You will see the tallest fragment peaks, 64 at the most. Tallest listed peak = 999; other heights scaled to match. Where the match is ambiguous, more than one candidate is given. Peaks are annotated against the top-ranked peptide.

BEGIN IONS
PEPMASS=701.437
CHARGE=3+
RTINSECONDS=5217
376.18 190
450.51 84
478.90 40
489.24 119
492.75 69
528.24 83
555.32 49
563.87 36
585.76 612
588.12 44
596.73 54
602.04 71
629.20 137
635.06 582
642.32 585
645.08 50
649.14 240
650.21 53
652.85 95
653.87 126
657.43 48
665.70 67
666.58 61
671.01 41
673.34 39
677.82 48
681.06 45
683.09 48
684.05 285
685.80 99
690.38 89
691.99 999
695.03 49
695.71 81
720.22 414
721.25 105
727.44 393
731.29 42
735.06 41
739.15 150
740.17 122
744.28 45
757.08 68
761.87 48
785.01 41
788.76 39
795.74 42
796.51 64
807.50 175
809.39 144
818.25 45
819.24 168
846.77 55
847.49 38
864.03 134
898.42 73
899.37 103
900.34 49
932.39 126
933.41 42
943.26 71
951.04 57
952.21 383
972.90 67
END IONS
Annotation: 691.99: b9^2; 585.76: b7^2; 642.32: b8^2; 720.22: y4; 727.44: b10^2; 649.14: y3; 376.18: y1; 807.50: b11^2; 819.24: y5; 864.03: b12^2; 932.39: y6; 489.24: y2; 721.25: y4 isotope; 528.24: b6^2; 650.21: y3 isotope; 933.41: y6 isotope
Candidate: (+229.16)-K(+229.16)LNGLADLVAC(+57.02)IK(+229.16) (0.99)
PTMs: a TMT 6/10/11-plex tag on the N-terminus, a TMT 6/10/11-plex tag on K1, carbamidomethylation on C11 and a TMT 6/10/11-plex tag on K13 | Theoretical neutral mass: 2101.2902 Da | Intensity explained: 51% | Taxon: Mus musculus | Order not fixed by the main ion series: K1-A6

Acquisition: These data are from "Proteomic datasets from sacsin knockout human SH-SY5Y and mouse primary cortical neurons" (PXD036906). Organism: Mus musculus. The proteins had been digested by trypsin. Fragmentation was done with CID. Fragments were measured at unit resolution, so match them within 0.5 m/z.